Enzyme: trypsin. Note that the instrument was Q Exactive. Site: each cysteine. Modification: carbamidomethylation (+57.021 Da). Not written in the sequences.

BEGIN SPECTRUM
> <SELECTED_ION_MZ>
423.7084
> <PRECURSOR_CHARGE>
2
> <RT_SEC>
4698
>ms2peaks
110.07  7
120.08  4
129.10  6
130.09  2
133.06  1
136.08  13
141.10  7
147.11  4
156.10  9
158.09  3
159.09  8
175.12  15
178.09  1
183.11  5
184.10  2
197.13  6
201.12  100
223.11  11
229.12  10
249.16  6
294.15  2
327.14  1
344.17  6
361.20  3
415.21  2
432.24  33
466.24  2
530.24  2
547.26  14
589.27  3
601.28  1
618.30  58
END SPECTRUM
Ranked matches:
* DIADAWR 99%
Formula: C37H55N11O12
Mass error: -1.1 ppm
Explained intensity: 73%
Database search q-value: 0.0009
Stretches of unproven order: D1-I2
Fragment matches: 175.12 y1 | 361.20 y2 | 432.24 y3 | 547.26 y4 | 618.30 y5 | 229.12 b2 | 158.09 y1-17 | 344.17 y2-17 | 415.21 y3-17 | 530.24 y4-17 | 201.12 a2 | 159.09 W immonium